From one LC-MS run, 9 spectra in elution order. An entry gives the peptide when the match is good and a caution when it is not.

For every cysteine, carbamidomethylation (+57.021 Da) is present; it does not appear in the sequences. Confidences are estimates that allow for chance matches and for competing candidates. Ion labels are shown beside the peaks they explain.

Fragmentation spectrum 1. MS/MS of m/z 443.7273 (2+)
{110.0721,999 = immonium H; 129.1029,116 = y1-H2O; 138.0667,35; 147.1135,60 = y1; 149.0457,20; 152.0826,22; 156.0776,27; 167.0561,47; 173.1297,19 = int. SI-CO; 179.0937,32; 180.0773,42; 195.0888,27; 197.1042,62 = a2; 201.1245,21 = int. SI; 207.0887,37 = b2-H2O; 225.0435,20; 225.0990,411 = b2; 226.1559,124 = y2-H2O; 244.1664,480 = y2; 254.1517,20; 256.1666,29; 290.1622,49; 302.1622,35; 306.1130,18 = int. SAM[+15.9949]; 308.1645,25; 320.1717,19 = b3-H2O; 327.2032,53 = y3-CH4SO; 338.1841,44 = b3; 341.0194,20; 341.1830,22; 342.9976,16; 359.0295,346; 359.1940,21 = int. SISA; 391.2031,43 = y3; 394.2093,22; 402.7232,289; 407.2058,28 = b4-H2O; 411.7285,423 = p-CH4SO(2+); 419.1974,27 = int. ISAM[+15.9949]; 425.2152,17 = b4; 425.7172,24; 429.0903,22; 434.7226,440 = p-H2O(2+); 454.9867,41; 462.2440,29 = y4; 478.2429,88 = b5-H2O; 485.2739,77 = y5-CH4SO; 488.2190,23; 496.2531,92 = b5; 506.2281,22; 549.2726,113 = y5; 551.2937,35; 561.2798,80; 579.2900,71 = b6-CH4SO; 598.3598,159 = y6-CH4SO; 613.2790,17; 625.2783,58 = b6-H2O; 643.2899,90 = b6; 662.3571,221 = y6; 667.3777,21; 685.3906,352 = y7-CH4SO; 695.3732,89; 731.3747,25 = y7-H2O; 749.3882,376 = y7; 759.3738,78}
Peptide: HSISAM[+15.9949]PK (99%)
Chemical formula: C37H63N11O12S; Theoretical neutral mass: 885.4378 Da; Protein match: Semaphorin-6D (SEMA6D, Q8NFY4); Protein's organism: Homo sapiens

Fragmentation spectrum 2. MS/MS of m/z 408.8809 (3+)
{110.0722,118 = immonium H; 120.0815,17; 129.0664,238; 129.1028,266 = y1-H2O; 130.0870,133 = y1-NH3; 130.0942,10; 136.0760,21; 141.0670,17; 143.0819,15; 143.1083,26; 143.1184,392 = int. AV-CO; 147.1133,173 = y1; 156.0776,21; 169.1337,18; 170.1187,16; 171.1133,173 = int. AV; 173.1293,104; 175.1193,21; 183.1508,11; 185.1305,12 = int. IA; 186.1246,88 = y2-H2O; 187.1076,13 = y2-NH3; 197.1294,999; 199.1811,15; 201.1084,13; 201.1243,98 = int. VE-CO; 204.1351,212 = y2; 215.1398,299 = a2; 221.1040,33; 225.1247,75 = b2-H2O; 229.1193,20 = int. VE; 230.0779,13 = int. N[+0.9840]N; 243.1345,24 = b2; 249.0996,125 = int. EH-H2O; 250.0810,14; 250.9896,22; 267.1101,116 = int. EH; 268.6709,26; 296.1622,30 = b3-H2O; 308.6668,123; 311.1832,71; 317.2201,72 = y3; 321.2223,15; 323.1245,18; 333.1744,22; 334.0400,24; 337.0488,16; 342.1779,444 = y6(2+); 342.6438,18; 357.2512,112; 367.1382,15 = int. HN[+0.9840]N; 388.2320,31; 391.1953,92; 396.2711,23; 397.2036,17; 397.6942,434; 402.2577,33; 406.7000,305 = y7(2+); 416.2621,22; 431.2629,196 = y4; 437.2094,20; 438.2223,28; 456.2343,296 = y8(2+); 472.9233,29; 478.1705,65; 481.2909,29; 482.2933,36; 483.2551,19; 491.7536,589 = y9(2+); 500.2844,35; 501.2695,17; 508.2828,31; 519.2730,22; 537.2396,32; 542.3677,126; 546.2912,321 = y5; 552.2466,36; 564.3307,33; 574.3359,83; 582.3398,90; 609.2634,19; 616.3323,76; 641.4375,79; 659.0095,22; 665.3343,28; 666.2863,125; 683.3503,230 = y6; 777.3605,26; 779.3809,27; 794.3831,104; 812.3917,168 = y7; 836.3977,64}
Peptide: EIAVEHN[+0.9840]NLGK (70%); EIAVEHNN[+0.9840]LGK (30%)
Protein match: Semaphorin-6D (SEMA6D, Q8NFY4); Protein's organism: Homo sapiens

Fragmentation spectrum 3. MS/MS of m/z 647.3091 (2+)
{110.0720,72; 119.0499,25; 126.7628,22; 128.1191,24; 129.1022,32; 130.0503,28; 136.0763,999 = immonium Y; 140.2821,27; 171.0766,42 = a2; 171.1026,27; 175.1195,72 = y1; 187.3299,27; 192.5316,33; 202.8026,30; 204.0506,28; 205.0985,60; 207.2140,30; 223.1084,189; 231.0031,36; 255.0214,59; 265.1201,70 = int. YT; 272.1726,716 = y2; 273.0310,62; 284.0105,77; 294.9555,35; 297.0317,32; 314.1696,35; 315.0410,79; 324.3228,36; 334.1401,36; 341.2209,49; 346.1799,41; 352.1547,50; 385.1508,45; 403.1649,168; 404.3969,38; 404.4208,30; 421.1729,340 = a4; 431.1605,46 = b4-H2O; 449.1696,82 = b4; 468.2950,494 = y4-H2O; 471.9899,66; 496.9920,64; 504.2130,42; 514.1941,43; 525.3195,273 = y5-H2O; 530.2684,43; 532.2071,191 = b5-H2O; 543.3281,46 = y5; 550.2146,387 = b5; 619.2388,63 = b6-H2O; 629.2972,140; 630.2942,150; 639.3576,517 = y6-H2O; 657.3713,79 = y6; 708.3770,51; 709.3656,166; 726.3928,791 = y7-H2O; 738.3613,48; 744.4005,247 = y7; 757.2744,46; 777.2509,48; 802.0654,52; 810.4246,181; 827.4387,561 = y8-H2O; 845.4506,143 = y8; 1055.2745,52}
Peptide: [-17.0265]-QSSYTSNGTLPR (99%)
Chemical formula: C54H84N16O21; Theoretical neutral mass: 1292.5997 Da; Protein match: Semaphorin-6D (SEMA6D, Q8NFY4); Protein's organism: Homo sapiens

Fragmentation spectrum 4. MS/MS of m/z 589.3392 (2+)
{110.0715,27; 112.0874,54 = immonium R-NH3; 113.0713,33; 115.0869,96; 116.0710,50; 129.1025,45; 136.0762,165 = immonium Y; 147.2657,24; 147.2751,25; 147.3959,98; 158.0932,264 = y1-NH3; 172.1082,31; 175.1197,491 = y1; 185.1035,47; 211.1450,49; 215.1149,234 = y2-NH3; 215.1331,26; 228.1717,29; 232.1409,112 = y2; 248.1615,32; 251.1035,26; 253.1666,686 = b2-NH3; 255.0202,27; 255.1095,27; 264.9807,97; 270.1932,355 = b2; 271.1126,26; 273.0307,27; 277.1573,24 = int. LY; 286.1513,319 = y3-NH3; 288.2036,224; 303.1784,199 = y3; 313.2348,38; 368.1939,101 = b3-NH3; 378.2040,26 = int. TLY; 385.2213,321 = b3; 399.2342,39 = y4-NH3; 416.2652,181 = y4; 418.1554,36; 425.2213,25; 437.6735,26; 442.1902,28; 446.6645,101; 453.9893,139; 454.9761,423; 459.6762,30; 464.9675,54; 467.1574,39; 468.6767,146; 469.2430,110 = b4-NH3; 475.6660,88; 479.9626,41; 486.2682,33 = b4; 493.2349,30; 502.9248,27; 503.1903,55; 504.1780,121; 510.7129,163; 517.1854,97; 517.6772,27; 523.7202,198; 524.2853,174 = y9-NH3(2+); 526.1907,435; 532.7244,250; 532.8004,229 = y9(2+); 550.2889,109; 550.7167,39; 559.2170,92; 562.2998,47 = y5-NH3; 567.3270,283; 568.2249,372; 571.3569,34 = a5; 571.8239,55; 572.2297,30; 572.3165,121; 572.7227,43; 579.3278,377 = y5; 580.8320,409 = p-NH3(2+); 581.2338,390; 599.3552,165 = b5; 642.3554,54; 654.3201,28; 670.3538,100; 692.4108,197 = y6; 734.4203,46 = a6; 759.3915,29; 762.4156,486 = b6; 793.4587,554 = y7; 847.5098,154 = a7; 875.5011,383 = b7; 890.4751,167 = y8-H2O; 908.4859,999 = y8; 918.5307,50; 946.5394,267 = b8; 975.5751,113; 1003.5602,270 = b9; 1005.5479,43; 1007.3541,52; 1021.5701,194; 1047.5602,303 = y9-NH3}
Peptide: IRDTLYIAGR (99%)
Chemical formula: C52H88N16O15; Theoretical neutral mass: 1176.6615 Da; Protein match: Semaphorin-6D (SEMA6D, Q8NFY4); Protein's organism: Homo sapiens

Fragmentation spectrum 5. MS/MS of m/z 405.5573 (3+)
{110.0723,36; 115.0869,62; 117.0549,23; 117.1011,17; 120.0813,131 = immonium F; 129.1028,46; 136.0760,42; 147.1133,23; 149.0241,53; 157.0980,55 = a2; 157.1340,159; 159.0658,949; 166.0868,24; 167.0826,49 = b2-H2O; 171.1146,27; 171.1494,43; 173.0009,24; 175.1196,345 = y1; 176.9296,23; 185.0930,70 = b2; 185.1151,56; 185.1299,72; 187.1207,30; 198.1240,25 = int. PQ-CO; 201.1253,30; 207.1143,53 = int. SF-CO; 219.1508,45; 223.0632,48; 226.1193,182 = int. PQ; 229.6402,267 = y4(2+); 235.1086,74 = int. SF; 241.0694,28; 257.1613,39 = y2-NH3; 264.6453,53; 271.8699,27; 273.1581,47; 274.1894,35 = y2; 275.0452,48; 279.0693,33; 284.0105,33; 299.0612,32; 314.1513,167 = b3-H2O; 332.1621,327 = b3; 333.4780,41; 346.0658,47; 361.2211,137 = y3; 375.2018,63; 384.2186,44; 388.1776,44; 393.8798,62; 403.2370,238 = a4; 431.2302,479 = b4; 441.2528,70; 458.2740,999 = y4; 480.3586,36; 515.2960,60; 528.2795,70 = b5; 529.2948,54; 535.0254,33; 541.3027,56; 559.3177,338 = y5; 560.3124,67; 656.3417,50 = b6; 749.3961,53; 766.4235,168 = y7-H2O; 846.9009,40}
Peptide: PSFVPQTPSVR (99%)
Chemical formula: C55H87N15O16; Theoretical neutral mass: 1213.6455 Da; Protein match: Semaphorin-6D (SEMA6D, Q8NFY4); Protein's organism: Homo sapiens

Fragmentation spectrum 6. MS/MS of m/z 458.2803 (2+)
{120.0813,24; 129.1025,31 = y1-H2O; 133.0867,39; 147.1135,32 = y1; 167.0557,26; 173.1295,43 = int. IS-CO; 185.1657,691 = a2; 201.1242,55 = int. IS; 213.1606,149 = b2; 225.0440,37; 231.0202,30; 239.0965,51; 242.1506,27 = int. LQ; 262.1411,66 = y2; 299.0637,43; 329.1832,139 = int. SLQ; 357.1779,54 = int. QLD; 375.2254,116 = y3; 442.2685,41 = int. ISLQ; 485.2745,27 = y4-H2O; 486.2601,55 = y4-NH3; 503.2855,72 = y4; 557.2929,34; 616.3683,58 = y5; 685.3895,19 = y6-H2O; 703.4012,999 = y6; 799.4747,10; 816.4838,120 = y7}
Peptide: VISLQLDK (99%)
Chemical formula: C41H74N10O13; Theoretical neutral mass: 914.5437 Da; Protein match: Semaphorin-6D (SEMA6D, Q8NFY4); Protein's organism: Homo sapiens

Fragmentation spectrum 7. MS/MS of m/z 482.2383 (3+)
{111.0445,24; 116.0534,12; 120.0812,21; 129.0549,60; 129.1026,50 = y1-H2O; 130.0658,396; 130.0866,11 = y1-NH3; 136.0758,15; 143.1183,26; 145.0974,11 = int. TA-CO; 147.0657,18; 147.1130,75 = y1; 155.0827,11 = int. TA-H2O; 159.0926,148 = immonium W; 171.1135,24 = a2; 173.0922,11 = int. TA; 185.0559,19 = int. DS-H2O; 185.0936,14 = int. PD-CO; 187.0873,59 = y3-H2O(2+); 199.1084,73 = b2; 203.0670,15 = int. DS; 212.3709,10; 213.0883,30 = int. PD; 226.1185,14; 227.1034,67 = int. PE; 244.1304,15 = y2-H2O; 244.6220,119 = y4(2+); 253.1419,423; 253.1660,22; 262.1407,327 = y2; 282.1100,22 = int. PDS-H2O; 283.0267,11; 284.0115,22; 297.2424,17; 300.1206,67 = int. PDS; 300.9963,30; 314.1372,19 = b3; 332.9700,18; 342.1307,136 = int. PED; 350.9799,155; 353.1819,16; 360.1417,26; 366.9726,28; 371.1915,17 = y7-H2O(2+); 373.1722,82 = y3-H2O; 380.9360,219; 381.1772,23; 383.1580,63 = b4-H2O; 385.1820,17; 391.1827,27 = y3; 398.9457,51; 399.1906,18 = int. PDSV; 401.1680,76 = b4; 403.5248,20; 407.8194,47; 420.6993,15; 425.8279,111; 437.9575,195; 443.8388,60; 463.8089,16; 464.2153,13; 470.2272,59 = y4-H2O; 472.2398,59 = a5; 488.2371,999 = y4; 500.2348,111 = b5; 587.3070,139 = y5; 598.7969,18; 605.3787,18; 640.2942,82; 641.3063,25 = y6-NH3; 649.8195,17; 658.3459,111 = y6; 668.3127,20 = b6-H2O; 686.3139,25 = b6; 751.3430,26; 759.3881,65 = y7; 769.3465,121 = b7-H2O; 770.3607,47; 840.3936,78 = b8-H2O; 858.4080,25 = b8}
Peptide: TPDSVWTAVPEDK (99%)
Chemical formula: C64H97N15O23; Theoretical neutral mass: 1443.6882 Da; Protein match: Semaphorin-6D (SEMA6D, Q8NFY4); Protein's organism: Homo sapiens

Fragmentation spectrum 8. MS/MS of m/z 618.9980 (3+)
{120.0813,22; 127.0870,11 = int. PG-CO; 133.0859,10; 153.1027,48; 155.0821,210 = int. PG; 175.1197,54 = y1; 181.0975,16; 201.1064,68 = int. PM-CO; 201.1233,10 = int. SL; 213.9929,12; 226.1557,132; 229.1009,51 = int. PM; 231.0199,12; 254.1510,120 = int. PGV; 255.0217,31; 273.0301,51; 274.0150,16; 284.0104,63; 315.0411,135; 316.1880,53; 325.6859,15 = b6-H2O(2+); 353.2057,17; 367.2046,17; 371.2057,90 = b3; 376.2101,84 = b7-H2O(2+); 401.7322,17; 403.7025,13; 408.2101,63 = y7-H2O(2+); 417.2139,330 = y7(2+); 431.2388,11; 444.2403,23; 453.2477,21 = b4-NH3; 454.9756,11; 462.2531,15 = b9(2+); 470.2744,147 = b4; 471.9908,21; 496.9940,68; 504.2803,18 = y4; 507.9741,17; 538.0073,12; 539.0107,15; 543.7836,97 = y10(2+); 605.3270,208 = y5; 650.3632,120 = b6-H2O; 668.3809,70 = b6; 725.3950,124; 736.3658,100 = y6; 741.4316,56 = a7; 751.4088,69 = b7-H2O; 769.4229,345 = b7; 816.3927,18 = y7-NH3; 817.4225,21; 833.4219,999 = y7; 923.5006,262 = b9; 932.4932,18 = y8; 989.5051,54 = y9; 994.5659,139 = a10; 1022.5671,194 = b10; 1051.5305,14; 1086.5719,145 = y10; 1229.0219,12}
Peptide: RVDVPTTPGVPMTSLER (99%)
Chemical formula: C79H135N23O26S; Theoretical neutral mass: 1853.9669 Da; Protein match: Semaphorin-6D (SEMA6D, Q8NFY4); Protein's organism: Homo sapiens

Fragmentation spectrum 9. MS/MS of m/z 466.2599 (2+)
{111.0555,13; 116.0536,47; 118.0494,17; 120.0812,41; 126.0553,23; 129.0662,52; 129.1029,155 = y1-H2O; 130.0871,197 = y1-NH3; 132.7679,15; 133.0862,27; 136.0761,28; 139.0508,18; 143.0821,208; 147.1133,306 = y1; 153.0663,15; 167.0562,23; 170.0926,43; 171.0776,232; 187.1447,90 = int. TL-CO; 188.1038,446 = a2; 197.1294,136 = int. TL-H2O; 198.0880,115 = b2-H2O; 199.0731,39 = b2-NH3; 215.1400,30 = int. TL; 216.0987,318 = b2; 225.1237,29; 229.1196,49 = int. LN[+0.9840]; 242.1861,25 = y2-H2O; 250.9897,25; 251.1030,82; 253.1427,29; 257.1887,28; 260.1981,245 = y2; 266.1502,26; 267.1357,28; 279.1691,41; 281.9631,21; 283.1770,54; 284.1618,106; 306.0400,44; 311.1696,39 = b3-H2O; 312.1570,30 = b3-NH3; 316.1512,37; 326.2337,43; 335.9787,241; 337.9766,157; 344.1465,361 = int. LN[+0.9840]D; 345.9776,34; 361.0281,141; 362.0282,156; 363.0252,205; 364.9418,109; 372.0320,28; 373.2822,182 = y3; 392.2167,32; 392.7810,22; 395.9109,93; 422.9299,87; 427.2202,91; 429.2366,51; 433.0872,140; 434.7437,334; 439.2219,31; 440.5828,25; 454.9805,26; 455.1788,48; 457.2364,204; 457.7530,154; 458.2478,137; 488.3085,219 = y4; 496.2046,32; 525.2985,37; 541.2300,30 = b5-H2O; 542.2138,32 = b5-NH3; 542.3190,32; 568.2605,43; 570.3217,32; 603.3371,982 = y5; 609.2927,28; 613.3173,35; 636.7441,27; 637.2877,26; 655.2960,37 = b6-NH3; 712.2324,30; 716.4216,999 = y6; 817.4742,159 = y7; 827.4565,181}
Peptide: NTLN[+0.9840]DLLK (99%)
Chemical formula: C40H70N10O15; Theoretical neutral mass: 930.5022 Da; Protein match: Semaphorin-6D (SEMA6D, Q8NFY4); Protein's organism: Homo sapiens

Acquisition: Organism of origin: Homo sapiens. The proteins underwent trypsin digestion. Fragmentation technique: HCD.